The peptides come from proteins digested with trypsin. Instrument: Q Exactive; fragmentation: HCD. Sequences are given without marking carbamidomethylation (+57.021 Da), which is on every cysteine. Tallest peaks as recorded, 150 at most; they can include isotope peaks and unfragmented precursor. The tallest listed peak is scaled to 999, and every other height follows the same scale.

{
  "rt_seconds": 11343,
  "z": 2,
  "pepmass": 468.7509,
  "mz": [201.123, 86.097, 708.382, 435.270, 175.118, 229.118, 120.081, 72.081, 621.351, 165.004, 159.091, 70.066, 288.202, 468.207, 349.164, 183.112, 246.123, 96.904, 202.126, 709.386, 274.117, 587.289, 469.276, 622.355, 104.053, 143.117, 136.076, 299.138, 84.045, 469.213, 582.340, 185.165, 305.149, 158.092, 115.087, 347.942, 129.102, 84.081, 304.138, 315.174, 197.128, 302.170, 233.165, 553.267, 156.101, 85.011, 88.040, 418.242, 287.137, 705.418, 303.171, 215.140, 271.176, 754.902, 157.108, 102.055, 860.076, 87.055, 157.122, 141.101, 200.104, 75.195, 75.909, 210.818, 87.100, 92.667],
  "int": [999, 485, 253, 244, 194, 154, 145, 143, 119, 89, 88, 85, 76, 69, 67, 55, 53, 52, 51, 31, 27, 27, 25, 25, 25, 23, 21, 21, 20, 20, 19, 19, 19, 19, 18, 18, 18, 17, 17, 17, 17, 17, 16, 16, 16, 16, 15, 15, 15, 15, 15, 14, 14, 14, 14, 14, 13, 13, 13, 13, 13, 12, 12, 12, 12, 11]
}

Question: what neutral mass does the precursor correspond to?
935.487 Da, the result of (m/z minus 1.00728) times 2.

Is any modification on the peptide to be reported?
No.

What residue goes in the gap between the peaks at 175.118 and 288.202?
The peaks are 113.084 apart, matching leucine or isoleucine (L/I) with residue mass 113.084.

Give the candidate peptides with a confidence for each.
DLSWFLR
P(correct): 95%
Next best: none

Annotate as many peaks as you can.
175.12 = y1; 288.20 = y2; 435.27 = y3; 621.35 = y4; 708.38 = y5; 229.12 = b2; 157.11 = y1-18; 158.09 = y1-17; 271.18 = y2-17; 418.24 = y3-17; 88.04 = a1; 201.12 = a2; 246.12 = internal-SW-28; 274.12 = internal-SW; 86.10 = immonium L/I; 120.08 = immonium F; 159.09 = immonium W; 87.10 = immonium L/I M+1; 202.13 = a2 M+1; 622.36 = y4 M+1; 709.39 = y5 M+1

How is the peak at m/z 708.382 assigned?
The identity of the m/z 708.382 peak is y5: the last 5 residues (SWFLR), charge 1+.

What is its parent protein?
Phycobiliprotein ApcE (Osc7112_1820, K9VFL6, Phormidium nigroviride), residues 174 to 180.

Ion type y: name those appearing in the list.
y1, y2, y3, y4 and y5.